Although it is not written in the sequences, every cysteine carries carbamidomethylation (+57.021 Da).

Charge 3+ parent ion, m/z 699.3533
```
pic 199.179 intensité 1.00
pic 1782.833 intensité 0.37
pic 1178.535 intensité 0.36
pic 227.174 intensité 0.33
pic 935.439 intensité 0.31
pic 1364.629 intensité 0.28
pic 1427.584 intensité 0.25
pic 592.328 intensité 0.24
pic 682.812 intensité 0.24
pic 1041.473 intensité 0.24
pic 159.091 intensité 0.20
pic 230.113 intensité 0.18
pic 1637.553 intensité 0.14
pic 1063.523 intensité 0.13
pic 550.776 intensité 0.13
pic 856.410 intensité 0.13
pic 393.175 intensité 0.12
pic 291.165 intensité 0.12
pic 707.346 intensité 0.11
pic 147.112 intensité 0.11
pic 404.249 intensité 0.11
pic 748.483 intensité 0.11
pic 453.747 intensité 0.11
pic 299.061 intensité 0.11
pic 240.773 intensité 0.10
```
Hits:
- ILSAAYLWHNYGN[Deamidated]STIGSK (prob. 80%)
- ILSAAYLWHN[Deamidated]YGNSTIGSK (prob. 20%)
The site of the modification is ambiguous.
Source protein: Peptidase family M16 domain protein (Fjoh_2253, A5FHP1)
Organism: Flavobacterium johnsoniae
Precursor neutral mass: 2095.038 Da
Marked peaks (top candidate): 147.112 y1, 159.091 imm(W), 199.179 a2, 227.174 b2, 230.113 internal SAA, 291.165 y3, 393.175 internal SAAY, 404.249 y4, 592.328 y6, 682.812 y12^2, 707.346 y7, 856.410 y15^2, 935.439 y17^2, 1041.473 y10, 1178.535 y11, 1364.629 y12, 1782.833 y16

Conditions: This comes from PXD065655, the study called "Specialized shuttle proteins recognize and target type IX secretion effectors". Species: Flavobacterium johnsoniae. Sample conditions: strain: CJ1827 (streptomycin-resistant derivative of ATCC 17061); material: cell lysate; medium: Casitone Yeast Extract (CYE); extract: anti-GFP co-immunoprecipitation after DSSO cross-linking. Peptides were generated by digestion with trypsin. Measurements were performed with Q Exactive Plus as the instrument. Processing: isotope clusters collapsed and converted to charge 1; other peaks left as measured.